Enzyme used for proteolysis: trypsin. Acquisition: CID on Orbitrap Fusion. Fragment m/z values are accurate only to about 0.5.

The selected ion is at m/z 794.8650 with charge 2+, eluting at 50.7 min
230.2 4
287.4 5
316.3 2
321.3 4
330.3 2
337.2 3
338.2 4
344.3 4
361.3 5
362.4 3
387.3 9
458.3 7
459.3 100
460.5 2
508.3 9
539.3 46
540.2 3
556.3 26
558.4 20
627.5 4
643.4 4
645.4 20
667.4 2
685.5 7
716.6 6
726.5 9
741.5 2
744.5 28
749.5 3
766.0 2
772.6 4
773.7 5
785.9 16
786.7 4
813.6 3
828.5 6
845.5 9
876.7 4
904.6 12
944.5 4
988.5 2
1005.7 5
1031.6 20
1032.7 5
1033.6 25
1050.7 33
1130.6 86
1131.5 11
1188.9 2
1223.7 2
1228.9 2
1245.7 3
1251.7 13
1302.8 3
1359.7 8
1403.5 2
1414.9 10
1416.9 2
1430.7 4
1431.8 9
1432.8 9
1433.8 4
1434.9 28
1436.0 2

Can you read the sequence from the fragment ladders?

From precursor m/z 794.8650 and charge 2+, the neutral mass comes to 1587.715 Da.

y ions in order from the C-terminus, measured from water plus a proton (19.018):
y2 338.2: +319.2 = a gap that may be R + Y (this step gives no order)
y(n) 556.3: +218.1 = a gap that may be A + F, or A + M(+15.99), or M + S (this step gives no order)
y(n) 685.5: +129.2 = E
y(n) 845.5: +160.0 = C(+57.02)
y(n) 944.5: +99.0 = V
y(n) 1031.6: +87.1 = S
y(n) 1130.6: +99.0 = V
y(n) 1245.7: +115.1 = D
y(n) 1302.8: +57.1 = G
Final y -> MH+: 285.9 = G with the terminal +229.16

b-ion ladder, read starting at the N-terminus, from a single proton (1.007):
b1 287.4: +286.4 = G with the terminal +229.16
b2 344.3: +56.9 = G
b3 459.3: +115.0 = D
b4 558.4: +99.1 = V
b5 645.4: +87.0 = S
b6 744.5: +99.1 = V
b7 904.6: +160.1 = C(+57.02)
b8 1033.6: +129.0 = E
b(n) 1251.7: +218.1 = a gap that may be A + F, or A + M(+15.99), or M + S (this step gives no order)
b(n) 1414.9: +163.2 = Y
From the final b ion to the whole peptide (MH+ minus water): 155.8 = R

These steps get as far as [TMT6plex]-GGDVSVC[Carbamidomethyl]E(218.1 Da)YR, leaving the gaps open.

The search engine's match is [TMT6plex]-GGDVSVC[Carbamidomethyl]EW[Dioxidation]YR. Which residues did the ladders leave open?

The gap of 218.1 is W[Dioxidation], calculated 218.069.
Its calculated mass is 1587.719 Da, and the precursor gives 1587.715.

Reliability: probable, 90%
Ion assignments: 338.2: y2; 556.3: y3; 685.5: y4; 845.5: y5; 944.5: y6; 1031.6: y7; 1130.6: y8; 1245.7: y9; 1302.8: y10; 287.4: b1; 344.3: b2; 459.3: b3; 558.4: b4; 645.4: b5; 744.5: b6; 904.6: b7; 1033.6: b8; 1251.7: b9; 1414.9: b10; 321.3: y2-NH3; 539.3: y3-NH3; 667.4: y4-H2O; 828.5: y5-NH3; 627.5: b5-H2O; 726.5: b6-H2O; 316.3: a2; 716.6: a6; 1223.7: a9; 785.9: prec-H2O++; 460.5: b3 iso1; 540.2: y3-NH3 iso1; 1032.7: y7 iso1; 1131.5: y8 iso1